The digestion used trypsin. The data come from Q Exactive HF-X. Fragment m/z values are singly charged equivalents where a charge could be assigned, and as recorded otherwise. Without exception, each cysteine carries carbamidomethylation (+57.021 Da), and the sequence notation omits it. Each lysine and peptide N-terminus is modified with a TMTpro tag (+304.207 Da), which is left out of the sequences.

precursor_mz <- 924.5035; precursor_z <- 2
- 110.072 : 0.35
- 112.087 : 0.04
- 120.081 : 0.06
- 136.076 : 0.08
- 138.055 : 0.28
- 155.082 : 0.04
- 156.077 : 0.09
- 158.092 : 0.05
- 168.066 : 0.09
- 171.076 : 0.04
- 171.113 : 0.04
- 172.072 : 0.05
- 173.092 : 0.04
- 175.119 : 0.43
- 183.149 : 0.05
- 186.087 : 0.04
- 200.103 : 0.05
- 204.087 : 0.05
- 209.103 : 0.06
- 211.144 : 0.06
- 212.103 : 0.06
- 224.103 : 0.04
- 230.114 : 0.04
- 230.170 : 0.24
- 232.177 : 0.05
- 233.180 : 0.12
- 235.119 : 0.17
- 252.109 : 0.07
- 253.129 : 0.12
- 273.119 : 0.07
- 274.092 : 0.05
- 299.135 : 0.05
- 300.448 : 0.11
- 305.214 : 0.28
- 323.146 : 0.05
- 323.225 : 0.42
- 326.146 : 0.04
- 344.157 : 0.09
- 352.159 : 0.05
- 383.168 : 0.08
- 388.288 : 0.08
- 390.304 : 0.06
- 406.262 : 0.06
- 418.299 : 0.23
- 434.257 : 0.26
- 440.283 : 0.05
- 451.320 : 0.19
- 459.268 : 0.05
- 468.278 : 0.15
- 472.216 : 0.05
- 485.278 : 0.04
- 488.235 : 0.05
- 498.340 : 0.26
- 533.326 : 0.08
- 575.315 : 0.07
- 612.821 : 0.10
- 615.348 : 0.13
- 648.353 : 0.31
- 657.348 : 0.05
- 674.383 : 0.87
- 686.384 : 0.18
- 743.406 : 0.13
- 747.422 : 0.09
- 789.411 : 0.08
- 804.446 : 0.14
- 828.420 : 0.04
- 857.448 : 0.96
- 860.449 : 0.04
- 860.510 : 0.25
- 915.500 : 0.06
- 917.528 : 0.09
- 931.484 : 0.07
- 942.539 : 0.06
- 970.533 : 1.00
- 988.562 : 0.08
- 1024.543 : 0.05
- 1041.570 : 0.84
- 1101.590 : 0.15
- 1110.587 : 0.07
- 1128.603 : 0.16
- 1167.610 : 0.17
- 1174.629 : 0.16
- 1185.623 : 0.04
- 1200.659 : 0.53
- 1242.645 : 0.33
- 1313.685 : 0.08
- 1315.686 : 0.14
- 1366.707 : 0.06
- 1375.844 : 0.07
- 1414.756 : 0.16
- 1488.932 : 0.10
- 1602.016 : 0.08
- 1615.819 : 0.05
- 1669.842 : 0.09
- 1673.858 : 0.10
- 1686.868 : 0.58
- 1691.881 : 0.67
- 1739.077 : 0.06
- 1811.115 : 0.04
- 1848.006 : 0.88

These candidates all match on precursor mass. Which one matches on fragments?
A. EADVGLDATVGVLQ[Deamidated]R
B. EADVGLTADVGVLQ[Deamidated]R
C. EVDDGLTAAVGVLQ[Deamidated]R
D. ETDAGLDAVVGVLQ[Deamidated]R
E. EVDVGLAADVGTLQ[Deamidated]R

E fits best.

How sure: 0.95
Annotated peaks:
imm R-NH3 112.087
y(1)-NH3 158.092
y(1) 175.119
cleaved tag 305.214
a(1) 406.262
b(1) 434.257
b(2) 533.326
y(5) 575.315
b(3) 648.353
y(6) 674.383
b(4) 747.422
y(7) 789.411
b(5) 804.446
y(8) 860.449
precursor-H2O²⁺ 915.500
b(6) 917.528
y(9) 931.484
b(7) 988.562
y(11) 1101.590
b(9) 1174.629
y(12) 1200.659
y(13) 1315.686
y(14) 1414.756
precursor 1848.006